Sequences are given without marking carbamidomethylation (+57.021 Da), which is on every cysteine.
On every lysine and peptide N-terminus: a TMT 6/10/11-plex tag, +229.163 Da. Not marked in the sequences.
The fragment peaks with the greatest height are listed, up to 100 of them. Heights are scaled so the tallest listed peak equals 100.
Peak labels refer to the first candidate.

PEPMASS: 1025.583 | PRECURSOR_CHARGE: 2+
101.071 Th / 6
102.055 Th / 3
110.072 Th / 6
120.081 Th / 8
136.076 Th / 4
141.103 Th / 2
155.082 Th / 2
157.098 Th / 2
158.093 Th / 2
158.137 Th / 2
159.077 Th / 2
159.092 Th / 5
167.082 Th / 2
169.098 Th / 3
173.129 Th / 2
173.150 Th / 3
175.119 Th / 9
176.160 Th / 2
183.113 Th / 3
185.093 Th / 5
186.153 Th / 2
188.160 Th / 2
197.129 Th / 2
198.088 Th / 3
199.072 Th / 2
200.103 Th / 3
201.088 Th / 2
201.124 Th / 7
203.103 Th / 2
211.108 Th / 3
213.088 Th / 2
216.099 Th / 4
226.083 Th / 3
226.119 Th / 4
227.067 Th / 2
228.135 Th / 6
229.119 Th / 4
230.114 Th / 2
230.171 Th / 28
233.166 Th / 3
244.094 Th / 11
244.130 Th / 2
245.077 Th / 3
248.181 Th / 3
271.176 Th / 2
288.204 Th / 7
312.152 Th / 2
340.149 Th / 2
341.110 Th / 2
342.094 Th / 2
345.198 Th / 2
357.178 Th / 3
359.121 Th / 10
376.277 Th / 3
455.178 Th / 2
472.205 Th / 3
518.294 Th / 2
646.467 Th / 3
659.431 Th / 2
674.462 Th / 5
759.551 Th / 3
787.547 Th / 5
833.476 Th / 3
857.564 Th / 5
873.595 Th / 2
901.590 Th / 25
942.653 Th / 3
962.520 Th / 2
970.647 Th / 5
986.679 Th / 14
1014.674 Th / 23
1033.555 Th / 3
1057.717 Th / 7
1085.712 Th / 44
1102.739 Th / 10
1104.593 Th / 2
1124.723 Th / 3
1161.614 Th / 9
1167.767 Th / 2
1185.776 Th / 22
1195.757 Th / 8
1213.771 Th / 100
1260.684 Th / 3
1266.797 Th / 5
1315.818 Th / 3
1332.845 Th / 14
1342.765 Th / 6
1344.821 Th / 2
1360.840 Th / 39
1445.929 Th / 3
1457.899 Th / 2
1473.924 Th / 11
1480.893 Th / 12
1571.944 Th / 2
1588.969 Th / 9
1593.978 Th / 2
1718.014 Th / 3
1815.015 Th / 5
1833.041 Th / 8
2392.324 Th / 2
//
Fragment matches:
- b2, 674.462
- b3, 787.547
- b4, 901.590
- b5, 1014.674
- b6, 1085.712
- b7, 1213.771
- b8, 1360.840
- b9, 1473.924
- y2-H2O, 201.124
- b7-H2O, 1195.757
- b12-NH3, 1815.015
- a2, 646.467
- a3, 759.551
- a4, 873.595
- a5, 986.679
- a6, 1057.717
- a7, 1185.776
- a8, 1332.845
- a9, 1445.929
- int AQ, 200.103
- int NE-CO, 216.099
- int NE-H2O, 226.083
- int ED-H2O, 227.067
- int LN, 228.135
- int DL, 229.119
- int NE, 244.094
- int ED, 245.077
- int NED-H2O, 341.110
- int LNE, 357.178
- int NED, 359.121
- int LNED, 472.205
- imm Q, 101.071
- imm E, 102.055
- imm F, 120.081
- tag ion, 230.171
Candidates, best first:
1) SKLNLAQFLNEDLS	0.99
Molecular formula: C86[13C]8H154N20[15N]2O28 | Protein's organism: Homo sapiens | Residues the ladder does not order: S1-K2, N10-S14

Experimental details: Organism: Homo sapiens. Conditions of this sample: strain: iPSC line with NKX2-1 GFP and SFTPC tdTomato reporters; material: iPSC-derived alveolar epithelial type 2 cells; genotype: doxycycline-inducible KRAS G12D in AAVS1; extract: whole proteome; tmt mix: doxycycline vs vehicle. enzyme=trypsin. Note that the instrument was Q Exactive HF-X. Fragments with a clear isotope pattern were recalculated as singly charged ions.